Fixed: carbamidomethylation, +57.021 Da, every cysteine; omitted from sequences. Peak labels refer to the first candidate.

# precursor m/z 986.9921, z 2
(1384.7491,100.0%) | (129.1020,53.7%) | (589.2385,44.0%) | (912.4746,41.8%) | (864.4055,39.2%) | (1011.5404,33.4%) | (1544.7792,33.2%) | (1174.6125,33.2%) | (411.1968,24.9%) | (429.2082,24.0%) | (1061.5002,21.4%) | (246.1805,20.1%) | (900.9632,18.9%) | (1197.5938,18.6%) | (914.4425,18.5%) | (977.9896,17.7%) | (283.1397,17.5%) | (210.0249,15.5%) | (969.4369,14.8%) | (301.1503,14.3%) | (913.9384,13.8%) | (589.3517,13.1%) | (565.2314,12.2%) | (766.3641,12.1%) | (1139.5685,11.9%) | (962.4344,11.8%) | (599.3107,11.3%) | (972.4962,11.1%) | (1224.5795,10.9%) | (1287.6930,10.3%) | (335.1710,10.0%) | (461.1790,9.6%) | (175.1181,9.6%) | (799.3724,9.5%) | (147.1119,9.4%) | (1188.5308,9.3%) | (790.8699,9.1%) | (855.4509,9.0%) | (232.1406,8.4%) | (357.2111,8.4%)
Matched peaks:
147.11 → y1 +K
246.18 → y2 +V
589.35 → y5 +TLE
855.45 → y7 +HE
912.47 → y8 +G
1011.54 → y9 +V
1174.61 → y10 +Y
1287.69 → y11 +L
1384.75 → y12 +P
1544.78 → y13 +C
900.96 → y15(2+) +KQ
301.15 → b3 +GDK
429.21 → b4 +Q
589.24 → b5 +C
799.37 → b7 +PL
962.43 → b8 +Y
1061.50 → b9 +V
864.41 → b15(2+)
913.94 → b16(2+) +V
129.10 → y1-18
357.21 → y3-18
283.14 → b3-18
411.20 → b4-18
790.87 → b14-18(2+)
977.99 → p-18(2+)
914.44 → b16(2+) iso1
Plausible peptides: {"GDKQCPLYVGHETLEVK": "high"}
Modified residues: only the fixed ones | Monoisotopic mass: 1971.9724 Da | Precursor error: -1.4 ppm | Backbone bonds with an ion: 12 of 16 | Precursor neutral mass: 1971.970 Da

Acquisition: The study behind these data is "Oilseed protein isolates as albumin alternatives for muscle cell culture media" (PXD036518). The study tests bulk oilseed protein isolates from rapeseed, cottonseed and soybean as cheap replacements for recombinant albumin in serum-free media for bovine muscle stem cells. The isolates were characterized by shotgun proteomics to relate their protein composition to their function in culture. Proteolysis: trypsin. The measurements used Orbitrap Exploris 480 as the mass spectrometer and HCD for fragmentation.